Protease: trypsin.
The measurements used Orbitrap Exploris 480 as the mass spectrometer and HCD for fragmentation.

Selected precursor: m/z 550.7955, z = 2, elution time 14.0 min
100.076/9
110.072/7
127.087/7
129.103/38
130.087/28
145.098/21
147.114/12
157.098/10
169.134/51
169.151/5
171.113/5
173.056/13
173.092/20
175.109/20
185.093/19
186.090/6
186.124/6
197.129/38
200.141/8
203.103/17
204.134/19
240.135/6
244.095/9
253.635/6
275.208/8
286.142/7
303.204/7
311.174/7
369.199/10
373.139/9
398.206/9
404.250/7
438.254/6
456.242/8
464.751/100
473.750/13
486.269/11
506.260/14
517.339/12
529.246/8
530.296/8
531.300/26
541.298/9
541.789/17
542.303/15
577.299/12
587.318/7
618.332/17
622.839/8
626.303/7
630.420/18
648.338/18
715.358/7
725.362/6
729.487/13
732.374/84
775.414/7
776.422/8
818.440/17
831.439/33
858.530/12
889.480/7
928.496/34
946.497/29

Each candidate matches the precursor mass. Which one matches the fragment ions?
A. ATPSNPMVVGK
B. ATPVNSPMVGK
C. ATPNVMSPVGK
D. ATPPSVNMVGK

ATPVNSPMVGK (B). Count the b and y ions that match: 7 for A, 10 for B, 8 for C and 7 for D.

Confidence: 0.99
Assigned peaks:
y1-H2O: 129.103
y1-NH3: 130.087
a2: 145.098
y1: 147.114
internal VG: 157.098
internal PV-CO: 169.134
b2: 173.092
internal SP: 185.093
y2-H2O: 186.124
internal PV: 197.129
y2: 204.134
y3: 303.204
internal PVN: 311.174
internal PVNS: 398.206
y9-NH3 2+: 456.242
y9 2+: 464.751
y5: 531.300
prec-H2O 2+: 541.789
y6: 618.332
internal PVNSPM: 626.303
y7: 732.374
y8: 831.439
y9: 928.496